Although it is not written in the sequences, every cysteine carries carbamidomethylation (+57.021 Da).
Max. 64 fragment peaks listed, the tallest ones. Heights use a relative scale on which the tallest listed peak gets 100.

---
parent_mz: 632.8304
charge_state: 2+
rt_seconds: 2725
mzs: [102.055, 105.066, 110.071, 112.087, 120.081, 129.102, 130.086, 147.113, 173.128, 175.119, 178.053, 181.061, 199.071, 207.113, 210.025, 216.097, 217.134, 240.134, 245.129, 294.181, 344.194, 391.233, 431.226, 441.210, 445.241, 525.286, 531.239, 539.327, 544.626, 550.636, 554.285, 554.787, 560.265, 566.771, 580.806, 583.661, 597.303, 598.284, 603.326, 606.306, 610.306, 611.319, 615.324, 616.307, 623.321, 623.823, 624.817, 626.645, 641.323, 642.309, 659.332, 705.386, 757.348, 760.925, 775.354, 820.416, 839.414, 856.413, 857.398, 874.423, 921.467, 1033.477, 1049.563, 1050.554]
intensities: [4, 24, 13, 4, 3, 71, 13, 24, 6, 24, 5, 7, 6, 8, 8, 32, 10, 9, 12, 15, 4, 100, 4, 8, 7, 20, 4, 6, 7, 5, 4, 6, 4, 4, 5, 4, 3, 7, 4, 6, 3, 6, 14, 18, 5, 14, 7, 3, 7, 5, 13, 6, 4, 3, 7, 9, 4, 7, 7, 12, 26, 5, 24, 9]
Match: SQKTDNTVPFK [0.99]
PTMs: none; Formula: C55H89N15O19; Monoisotopic mass: 1263.6459 Da; Explained intensity: 61%; Bonds covered: 8 of 10; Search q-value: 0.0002; Residues the ladder does not order: S1-Q2, N6-T7
Peak identities: 120.081: F immonium, 129.102: y1-H2O, 130.086: y1-NH3, 147.113: y1, 199.071: b2-NH3, 216.097: b2, 217.134: internal-PF-CO, 245.129: internal-PF, 294.181: y2, 344.194: b3, 391.233: y3, 445.241: b4, 525.286: y9(2+), 560.265: b5, 580.806: y10-NH3(2+), 623.823: p-H2O(2+), 705.386: y6, 757.348: b7-H2O, 775.354: b7, 820.416: y7, 856.413: b8-H2O, 857.398: b8-NH3, 874.423: b8, 921.467: y8, 1049.563: y9

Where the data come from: The study's record names Homo sapiens and Mus musculus. The proteins had been digested by trypsin. Measured on Q Exactive.